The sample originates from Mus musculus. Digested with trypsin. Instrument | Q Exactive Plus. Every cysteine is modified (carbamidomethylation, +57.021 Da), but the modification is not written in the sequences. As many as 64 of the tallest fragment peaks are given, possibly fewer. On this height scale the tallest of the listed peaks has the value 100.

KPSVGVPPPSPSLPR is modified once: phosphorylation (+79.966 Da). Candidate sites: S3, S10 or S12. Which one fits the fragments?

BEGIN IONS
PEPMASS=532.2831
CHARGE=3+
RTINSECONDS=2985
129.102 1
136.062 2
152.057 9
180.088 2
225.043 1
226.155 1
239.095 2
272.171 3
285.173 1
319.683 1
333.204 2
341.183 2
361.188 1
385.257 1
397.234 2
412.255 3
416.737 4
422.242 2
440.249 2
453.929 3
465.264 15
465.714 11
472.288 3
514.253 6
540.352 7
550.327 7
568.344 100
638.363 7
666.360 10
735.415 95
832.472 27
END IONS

The modification is placed on S10, which gives KPSVGVPPPS[Phospho]PSLPR. Localization to S10 is in line with y5^2+ at 285.173 and y4 at 472.288; localization to S12 is not. There is a fit between b4 at 412.255, y9^2+ at 514.253 and b6 at 568.344 and S10, and none between b4 at 412.255, y9^2+ at 514.253 and b6 at 568.344 and S3.

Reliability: 0.99
Fragment annotation:
226.16	b2
272.17	y2
285.17	y5^2+
319.68	y6-H3PO4^2+
333.20	b7^2+
341.18	int(PSVG)
385.26	y3
412.26	b4
416.74	y8-H3PO4^2+
440.25	int(PSVGV)
465.26	y9-H3PO4^2+
472.29	y4
514.25	y9^2+
540.35	a6
568.34	b6
638.36	y6-H3PO4
735.42	y7-H3PO4
832.47	y8-H3PO4